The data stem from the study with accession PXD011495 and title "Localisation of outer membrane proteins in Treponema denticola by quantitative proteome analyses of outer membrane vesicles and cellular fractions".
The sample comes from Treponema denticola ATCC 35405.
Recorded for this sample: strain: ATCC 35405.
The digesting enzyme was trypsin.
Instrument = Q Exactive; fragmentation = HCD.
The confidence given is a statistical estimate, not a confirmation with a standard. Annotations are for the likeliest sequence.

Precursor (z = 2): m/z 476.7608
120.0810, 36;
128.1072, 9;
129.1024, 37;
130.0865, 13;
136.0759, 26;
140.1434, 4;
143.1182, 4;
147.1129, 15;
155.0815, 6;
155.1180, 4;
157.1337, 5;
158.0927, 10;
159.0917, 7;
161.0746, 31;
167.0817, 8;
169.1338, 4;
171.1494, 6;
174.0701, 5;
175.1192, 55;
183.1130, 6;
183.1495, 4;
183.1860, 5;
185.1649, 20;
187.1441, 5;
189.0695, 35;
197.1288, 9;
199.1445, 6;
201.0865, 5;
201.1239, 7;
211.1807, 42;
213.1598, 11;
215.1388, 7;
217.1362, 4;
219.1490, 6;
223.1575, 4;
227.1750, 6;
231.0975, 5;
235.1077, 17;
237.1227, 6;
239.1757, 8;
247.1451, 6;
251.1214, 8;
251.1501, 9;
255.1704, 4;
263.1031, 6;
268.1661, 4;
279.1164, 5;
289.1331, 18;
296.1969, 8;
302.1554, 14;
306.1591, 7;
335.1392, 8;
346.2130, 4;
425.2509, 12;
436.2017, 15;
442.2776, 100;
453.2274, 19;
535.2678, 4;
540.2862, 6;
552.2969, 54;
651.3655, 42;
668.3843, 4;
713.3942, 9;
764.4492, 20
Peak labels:
m/z 120.0810: imm(F)
m/z 158.0927: y(1)-NH3
m/z 161.0746: a(2)
m/z 171.1494: int. VV-CO
m/z 175.1192: y(1)
m/z 185.1649: int. LV-CO
m/z 189.0695: b(2)
m/z 199.1445: int. VV
m/z 213.1598: int. LV
m/z 219.1490: int. VF-CO
m/z 247.1451: int. VF
m/z 251.1214: int. FM-CO
m/z 279.1164: int. FM
m/z 289.1331: y(2)-NH3
m/z 302.1554: b(3)
m/z 306.1591: y(2)
m/z 346.2130: int. VVF
m/z 436.2017: y(3)-NH3
m/z 453.2274: y(3)
m/z 535.2678: y(4)-NH3
m/z 552.2969: y(4)
m/z 651.3655: y(5)
m/z 764.4492: y(6)
Rank 1: GMLVVFMR
Assignment confidence: very strong, 99%
Next best: none close
Modified residues: none
Elemental formula: C43H73N11O9S2
Intensity explained: 49%
Backbone bonds with an ion: 6 of 7
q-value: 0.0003
Protein match: Diadenylate cyclase (dacA, Q73LF5)
Residues: 128-135
Organism: Treponema denticola
Observed mass: 951.507 Da
Order taken from the database: G1-M2